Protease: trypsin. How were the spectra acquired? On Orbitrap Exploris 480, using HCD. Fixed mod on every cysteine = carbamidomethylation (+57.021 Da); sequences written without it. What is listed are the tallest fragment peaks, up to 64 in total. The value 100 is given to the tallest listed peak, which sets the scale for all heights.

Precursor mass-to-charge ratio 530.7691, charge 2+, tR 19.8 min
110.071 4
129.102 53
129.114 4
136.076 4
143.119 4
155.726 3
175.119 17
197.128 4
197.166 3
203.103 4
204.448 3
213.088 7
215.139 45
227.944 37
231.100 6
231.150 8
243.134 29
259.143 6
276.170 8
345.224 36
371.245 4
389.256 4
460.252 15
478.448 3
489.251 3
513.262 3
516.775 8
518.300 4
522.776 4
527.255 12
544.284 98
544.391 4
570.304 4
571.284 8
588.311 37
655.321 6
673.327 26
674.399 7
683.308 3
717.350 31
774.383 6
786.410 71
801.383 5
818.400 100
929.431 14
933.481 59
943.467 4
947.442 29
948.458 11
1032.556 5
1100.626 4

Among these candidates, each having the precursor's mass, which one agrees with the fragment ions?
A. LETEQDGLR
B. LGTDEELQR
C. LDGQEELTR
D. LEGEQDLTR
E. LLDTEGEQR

Selected: A, LETEQDGLR.

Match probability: 99%
Annotated peaks: imm R at 129.114, y1+ at 175.119, int(ET-CO) at 203.103, int(ET-H2O) at 213.088, a2+ at 215.139, int(ET) at 231.100, b2+ at 243.134, y3+ at 345.224, y4+ at 460.252, y5-H2O+ at 570.304, y5-NH3+ at 571.284, y5+ at 588.311, y6+ at 717.350, y7+ at 818.400, y8-H2O+ at 929.431, y8+ at 947.442